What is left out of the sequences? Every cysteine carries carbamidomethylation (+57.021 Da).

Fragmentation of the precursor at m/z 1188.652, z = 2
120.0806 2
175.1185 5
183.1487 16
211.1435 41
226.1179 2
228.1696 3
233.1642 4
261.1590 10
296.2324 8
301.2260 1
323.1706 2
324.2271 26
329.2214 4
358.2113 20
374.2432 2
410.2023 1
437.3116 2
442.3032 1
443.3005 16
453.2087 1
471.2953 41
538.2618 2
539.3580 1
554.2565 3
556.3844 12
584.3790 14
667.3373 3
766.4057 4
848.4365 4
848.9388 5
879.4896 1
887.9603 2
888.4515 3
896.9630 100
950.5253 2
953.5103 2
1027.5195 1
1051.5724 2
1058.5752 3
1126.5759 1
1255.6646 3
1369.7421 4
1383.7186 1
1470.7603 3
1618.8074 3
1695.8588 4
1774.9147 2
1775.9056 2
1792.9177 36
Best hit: FLPLIPPQSQGFTAIVLTYDR
Conf.: secure
Could also be: none
Elemental formula: C113H174N26O30
Calculated monoisotopic mass: 2375.2889 Da
Peak labels: 896.9630 = y16²⁺, 211.1435 = LP internal, 471.2953 = b4, 1792.9177 = y16, 324.2271 = LPL internal, 358.2113 = b3, 443.3005 = a4, 183.1487 = LP-CO internal, 584.3790 = b5, 556.3844 = a5, 261.1590 = b2, 175.1185 = y1, 848.9388 = y15²⁺ M+1, 233.1642 = a2, 848.4365 = y15²⁺, 766.4057 = y6, 1695.8588 = y15, 1255.6646 = y11, 667.3373 = y5, 1470.7603 = y13, 554.2565 = y4, 1058.5752 = y19²⁺, 888.4515 = y16-NH3²⁺, 323.1706 = PPQ internal, 1051.5724 = y9, 953.5103 = y17²⁺, 437.3116 = LPLI internal, 887.9603 = y16-H2O²⁺, 1775.9056 = y16-NH3, 538.2618 = PPQSQ internal, 120.0806 = Imm-F, 226.1179 = PQ internal, 950.5253 = y8, 1774.9147 = y16-H2O, 1383.7186 = y12, 453.2087 = y3, 879.4896 = y7, 410.2023 = PPQS internal

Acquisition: The sample comes from Homo sapiens. Fragmentation by HCD.